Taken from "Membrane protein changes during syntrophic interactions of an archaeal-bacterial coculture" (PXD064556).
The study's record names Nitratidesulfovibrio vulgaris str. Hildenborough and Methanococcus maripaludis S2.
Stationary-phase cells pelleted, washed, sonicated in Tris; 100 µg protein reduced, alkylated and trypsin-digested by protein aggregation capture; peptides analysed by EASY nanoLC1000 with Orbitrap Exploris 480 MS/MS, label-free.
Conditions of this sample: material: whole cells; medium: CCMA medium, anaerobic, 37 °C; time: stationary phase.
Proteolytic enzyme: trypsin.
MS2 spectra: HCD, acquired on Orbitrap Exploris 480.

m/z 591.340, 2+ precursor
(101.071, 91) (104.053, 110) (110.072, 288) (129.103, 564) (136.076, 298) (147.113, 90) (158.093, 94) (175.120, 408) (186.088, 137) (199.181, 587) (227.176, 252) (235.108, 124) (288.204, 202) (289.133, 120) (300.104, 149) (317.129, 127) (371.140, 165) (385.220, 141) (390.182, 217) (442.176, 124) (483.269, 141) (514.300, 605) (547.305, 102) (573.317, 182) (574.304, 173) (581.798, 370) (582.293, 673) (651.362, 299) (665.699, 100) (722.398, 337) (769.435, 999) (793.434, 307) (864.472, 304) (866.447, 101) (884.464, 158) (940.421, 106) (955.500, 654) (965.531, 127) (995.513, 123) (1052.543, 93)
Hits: {"IIADPNAVVNR": "90%"}
Elemental formula: C51H88N16O16
Calculated monoisotopic mass: 1180.6564 Da
Bond coverage: 4 of 10
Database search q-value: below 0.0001
Protein match: L-aspartate dehydrogenase (nadX, Q6LZ92)
Location: 207-217
Precursor neutral mass: 1180.665 Da
Peak annotations: 769.435: y7 | 955.500: y9 | 199.181: a2 | 175.120: y1 | 227.176: b2 | 884.464: y8 | 385.220: y7^2+ | 866.447: y8-H2O | 158.093: y1-NH3